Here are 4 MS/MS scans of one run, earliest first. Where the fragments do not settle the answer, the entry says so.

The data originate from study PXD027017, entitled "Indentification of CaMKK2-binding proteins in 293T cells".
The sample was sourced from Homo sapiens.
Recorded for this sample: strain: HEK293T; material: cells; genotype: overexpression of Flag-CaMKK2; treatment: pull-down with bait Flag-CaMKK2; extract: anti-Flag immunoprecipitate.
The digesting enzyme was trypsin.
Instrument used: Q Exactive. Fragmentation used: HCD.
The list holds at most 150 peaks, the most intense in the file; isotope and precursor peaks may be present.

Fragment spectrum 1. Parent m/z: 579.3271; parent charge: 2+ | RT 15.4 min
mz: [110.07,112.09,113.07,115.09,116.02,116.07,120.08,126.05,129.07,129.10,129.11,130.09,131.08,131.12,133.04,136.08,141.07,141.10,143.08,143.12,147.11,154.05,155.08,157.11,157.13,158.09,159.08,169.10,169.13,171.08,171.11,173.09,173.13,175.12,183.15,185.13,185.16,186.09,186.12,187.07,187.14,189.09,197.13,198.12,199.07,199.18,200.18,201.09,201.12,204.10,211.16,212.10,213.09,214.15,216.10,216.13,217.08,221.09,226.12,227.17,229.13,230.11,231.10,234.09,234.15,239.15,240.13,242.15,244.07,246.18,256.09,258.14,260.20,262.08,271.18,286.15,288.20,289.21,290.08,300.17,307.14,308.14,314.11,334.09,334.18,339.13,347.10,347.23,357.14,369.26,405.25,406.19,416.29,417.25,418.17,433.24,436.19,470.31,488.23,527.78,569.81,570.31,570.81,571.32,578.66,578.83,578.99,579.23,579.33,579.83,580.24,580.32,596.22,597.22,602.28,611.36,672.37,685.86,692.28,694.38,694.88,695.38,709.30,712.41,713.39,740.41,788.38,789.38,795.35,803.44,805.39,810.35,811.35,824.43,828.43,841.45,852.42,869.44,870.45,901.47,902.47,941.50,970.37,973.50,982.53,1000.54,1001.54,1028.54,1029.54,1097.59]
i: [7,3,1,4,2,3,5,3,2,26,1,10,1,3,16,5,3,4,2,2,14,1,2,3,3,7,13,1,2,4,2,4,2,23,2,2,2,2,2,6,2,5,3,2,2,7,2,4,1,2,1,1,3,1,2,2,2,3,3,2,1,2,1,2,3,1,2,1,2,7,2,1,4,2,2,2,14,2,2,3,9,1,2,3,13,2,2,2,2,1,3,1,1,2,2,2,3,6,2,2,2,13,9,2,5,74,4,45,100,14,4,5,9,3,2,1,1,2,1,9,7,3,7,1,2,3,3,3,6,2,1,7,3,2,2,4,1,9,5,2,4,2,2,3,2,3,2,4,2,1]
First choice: RVINQEELR at M+1 - 99%
Protein's organism: Homo sapiens; Residues the ladder does not order: N4-Q5
Labelled peaks: precursor++ isotope 579.33; precursor++ 578.83; y1 175.12; y2 288.20; precursor-NH3++ 570.31; b7 869.44; precursor-NH3++ isotope 570.81; y1-NH3 158.09; b7 isotope 870.45; a7 841.45; imm R-NH3 112.09; y8 1000.54; b6 740.41; y1-H2O 157.11; precursor-NH3++ 2nd isotope 571.32; y8 isotope 1001.54; y7 901.47; y2-NH3 271.18; precursor-H2O++ 569.81; y2 isotope 289.21; b8 982.53; y3 417.25; a1 129.11; b3 369.26; a6 712.41; b7-NH3 852.42; b5 611.36; b2-NH3 239.15

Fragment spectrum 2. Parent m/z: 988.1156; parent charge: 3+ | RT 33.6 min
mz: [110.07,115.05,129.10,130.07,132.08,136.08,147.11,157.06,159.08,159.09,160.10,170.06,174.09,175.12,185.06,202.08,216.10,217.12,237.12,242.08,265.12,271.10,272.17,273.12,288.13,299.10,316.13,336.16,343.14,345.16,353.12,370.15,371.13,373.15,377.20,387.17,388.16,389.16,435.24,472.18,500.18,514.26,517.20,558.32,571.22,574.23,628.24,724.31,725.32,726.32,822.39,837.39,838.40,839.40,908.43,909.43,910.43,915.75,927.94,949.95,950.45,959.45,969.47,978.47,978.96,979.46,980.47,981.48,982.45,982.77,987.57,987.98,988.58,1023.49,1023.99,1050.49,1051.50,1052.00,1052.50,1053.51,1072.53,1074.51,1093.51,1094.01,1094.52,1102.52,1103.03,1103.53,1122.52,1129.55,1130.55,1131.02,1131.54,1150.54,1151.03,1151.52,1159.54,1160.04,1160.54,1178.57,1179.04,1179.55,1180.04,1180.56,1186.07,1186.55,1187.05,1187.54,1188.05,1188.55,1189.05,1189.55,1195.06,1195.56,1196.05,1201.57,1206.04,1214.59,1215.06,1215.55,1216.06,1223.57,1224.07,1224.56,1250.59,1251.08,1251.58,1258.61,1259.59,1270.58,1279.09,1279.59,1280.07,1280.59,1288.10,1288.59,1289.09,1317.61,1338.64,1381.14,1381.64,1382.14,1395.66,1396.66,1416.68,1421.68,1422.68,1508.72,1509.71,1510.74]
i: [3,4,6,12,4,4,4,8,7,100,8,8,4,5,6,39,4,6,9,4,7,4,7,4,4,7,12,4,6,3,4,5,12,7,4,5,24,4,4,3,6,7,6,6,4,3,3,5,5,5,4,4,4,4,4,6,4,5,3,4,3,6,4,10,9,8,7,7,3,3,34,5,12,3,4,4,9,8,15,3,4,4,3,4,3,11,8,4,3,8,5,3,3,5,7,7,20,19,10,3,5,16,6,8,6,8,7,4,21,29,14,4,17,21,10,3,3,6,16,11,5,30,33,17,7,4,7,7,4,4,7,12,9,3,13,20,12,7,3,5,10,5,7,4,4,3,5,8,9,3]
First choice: SNWEAGNTFTC[Carbamidomethyl]SVLHEGLHNH[Carbamidomethyl]HTEK - 65%
Labelled peaks: imm W 159.09; b2 202.08; y21++ isotope 1224.07; y21++ 1223.57; y20++ isotope 1188.55; b3 388.16; y20++ 1188.05; y19++ 1159.54; y22++ isotope 1288.59; y19++ isotope 1160.04; y20-NH3++ 1179.55; y21-NH3++ 1215.06; y20++ 2nd isotope 1189.05; y22++ 1288.10; y22-NH3++ 1279.59; b3-NH3 371.13; y22++ 2nd isotope 1289.09; internal WE 316.13; y18++ 1102.52; y16++ 978.47; y19++ 2nd isotope 1160.54; y23++ isotope 1381.64; y16++ isotope 978.96; y9 1129.55; y12 1508.72; y18++ isotope 1103.03; imm W isotope 160.10; y16++ 2nd isotope 979.46; y11 1395.66; y4 514.26; y22-H2O++ 1279.09; y10 1258.61; b4-NH3 500.18; b2-NH3 185.06; b4 517.20; y1-H2O 129.10; y21-H2O++ 1214.59; y7 959.45; y20-H2O++ 1179.04; y23++ 1381.14; b3-H2O 370.15; y23++ 2nd isotope 1382.14; internal WEA 387.17; y19-H2O++ 1150.54; y9 isotope 1130.55; y1 147.11; y8 1072.53; y3 377.20; internal NT 216.10; y18++ 2nd isotope 1103.53; y16-H2O++ 969.47; y11 isotope 1396.66; y6 822.39; a2 174.09; y20++ 3rd isotope 1189.55; internal WE-CO 288.13; b3 isotope 389.16; internal GNT 273.12; b5-NH3 571.22; y18-H2O++ isotope 1094.01; y15++ 927.94; b6-NH3 628.24; y18-H2O++ 2nd isotope 1094.52; y18-H2O++ 1093.51; precursor-NH3+++ 982.45; imm H 110.07

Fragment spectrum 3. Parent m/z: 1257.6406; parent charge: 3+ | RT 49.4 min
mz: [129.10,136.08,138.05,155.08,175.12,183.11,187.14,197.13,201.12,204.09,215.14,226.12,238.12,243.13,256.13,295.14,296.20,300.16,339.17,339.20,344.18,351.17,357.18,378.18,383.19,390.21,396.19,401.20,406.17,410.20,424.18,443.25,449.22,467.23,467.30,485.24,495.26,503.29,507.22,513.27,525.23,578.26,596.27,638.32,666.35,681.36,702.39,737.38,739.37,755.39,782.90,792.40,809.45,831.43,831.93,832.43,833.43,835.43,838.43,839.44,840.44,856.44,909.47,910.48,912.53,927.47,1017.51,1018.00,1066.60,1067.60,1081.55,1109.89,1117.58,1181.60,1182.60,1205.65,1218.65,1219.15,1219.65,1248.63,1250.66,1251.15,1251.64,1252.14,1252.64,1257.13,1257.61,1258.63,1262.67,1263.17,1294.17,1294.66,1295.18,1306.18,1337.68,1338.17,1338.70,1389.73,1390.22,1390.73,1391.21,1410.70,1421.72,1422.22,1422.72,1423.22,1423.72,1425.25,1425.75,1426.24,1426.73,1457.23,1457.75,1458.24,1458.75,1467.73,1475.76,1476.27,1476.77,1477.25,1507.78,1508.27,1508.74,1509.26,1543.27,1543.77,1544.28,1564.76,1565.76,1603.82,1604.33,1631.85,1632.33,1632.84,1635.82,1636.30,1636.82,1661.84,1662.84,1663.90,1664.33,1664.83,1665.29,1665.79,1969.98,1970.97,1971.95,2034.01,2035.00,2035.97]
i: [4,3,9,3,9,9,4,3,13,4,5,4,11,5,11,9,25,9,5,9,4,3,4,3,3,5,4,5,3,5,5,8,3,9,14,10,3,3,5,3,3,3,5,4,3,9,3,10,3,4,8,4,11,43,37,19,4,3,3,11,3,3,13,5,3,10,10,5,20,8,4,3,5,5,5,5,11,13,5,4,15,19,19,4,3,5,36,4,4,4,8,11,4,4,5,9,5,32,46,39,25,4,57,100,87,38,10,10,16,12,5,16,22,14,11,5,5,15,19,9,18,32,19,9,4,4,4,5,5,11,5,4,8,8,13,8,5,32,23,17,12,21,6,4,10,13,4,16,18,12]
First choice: VTLEGPSATAPASSPGLAKPQM[Oxidation]PPGPC[Carbamidomethyl]SPGPLAQLQSR at M+2 - 98%
Protein's organism: Homo sapiens; Residues the ladder does not order: V1-T2, L3-E4, G5-S7, P11-A12, P15-A18, P20-M22, P26-S28, P29-G30, P31-L32, A33-Q34, Q36-S37
Labelled peaks: y28++ isotope 1422.22; y28++ 2nd isotope 1422.72; y28++ 1421.72; y28-CH4SO++ isotope 1390.22; y16++ 831.43; y28-CH4SO++ 2nd isotope 1390.73; y28++ 3rd isotope 1423.22; y16++ isotope 831.93; y30++ isotope 1508.27; y16 1661.84; y28-CH4SO++ 1389.73; b3-H2O 296.20; y16 isotope 1662.84; y10 1066.60; y24++ isotope 1251.15; y30-CH4SO++ 2nd isotope 1476.77; y16++ 2nd isotope 832.43; y24++ 2nd isotope 1251.64; y19 isotope 2035.00; y30++ 1507.78; y19 2034.01; y29++ 1457.23; y29-CH4SO++ isotope 1425.75; y24++ 1250.66; y30-CH4SO++ isotope 1476.27; internal PGLAK 467.30; y19-CH4SO isotope 1970.97; b2 201.12; b10-H2O 909.47; y24-CH4SO++ isotope 1219.15; y29-CH4SO++ 2nd isotope 1426.24; b9-H2O isotope 839.44; internal PSA-H2O 238.12; y24-CH4SO++ 1218.65; internal PSA 256.13; y25++ isotope 1294.66; y19-CH4SO 1969.98; y19++ 1017.51; y29-CH4SO++ 1425.25; b10 927.47; b8-H2O 737.38; internal LEG 300.16; b2-H2O 183.11; y1 175.12; internal PGLA 339.20; y15++ 782.90; y25++ 1294.17; b4 443.25; internal TL 215.14; y15 isotope 1565.76; y30-CH4SO++ 1475.76; y15 1564.76; y24-CH4SO++ 2nd isotope 1219.65; internal SPGP 339.17; y14 1467.73; y19++ isotope 1018.00; internal LE 243.13; b10-H2O isotope 910.48; internal TLEG 401.20; y26++ 1337.68; y3 390.21; internal TL-CO 187.14; y24++ 3rd isotope 1252.14; y31++ isotope 1543.77; y31++ 2nd isotope 1544.28; internal TLE 344.18; y20++ 1081.55; internal PSAT 357.18; b8 755.39; internal PQ 226.12; y13 1410.70; y25++ 2nd isotope 1295.18; y31++ 1543.27; y4 503.29; b9-H2O 838.43; y6 702.39; internal GP 155.08; internal TL-H2O 197.13; b9 856.44; b9-H2O 2nd isotope 840.44; y8 912.53; b7-H2O 666.35

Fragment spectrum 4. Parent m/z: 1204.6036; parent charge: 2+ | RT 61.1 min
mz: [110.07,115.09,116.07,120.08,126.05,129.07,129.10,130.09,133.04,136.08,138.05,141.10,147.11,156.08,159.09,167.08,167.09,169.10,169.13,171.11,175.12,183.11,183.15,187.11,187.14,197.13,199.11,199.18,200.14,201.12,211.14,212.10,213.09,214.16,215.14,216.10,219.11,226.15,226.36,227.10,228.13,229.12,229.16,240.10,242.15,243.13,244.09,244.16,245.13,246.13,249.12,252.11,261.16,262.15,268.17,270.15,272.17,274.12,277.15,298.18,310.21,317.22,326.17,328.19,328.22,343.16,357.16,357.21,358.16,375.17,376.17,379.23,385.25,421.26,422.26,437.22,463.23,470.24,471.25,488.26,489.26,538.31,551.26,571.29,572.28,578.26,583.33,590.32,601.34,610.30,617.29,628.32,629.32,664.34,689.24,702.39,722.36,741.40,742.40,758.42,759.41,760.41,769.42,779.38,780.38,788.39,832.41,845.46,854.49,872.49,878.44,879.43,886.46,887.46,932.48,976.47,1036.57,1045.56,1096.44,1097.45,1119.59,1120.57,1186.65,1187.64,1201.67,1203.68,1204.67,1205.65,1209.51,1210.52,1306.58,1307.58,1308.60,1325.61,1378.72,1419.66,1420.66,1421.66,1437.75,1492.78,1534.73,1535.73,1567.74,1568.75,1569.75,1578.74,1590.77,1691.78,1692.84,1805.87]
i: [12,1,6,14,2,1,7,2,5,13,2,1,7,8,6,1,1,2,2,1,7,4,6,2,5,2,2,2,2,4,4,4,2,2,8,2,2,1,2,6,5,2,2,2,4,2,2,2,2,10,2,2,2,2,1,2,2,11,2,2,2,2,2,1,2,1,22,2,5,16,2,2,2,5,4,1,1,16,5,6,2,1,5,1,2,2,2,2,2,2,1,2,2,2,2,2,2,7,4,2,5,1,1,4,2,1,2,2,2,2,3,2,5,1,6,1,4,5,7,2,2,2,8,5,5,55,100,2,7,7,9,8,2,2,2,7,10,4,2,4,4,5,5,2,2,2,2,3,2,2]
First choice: C[Carbamidomethyl]LTIITGLPIPDHLDC[Carbamidomethyl]TEQLP at M+2 - 99%
Protein's organism: Homo sapiens; Residues the ladder does not order: C1-L2, P9-E18
Labelled peaks: b3-H2O 357.16; b3 375.17; b4-H2O 470.24; imm H 110.07; b2 274.12; y12-NH3 1420.66; a2 246.13; y11-H2O 1306.58; y11-H2O isotope 1307.58; y10-H2O 1209.51; b7-H2O 741.40; y12-H2O 1419.66; y10-H2O isotope 1210.52; y1 116.07; b4 488.26; b3-H2O isotope 358.16; a1 133.04; b4-H2O isotope 471.25; b7 759.41; y13 isotope 1535.73; y2-H2O 211.14; y12-NH3 isotope 1421.66; y13 1534.73; b7-H2O isotope 742.40; internal IPD 326.17; b5 601.34; b4 isotope 489.26; y16 1805.87; internal LTI 328.22; b8-H2O 854.49; internal PDHLD 578.26; y3 357.21; b5-H2O 583.33; y2 229.16; b3 isotope 376.17; b6 702.39; internal IITG 385.25; internal LTI-H2O 310.21; b8 872.49; b7 isotope 760.41; internal GLP 268.17; internal IPDH 463.23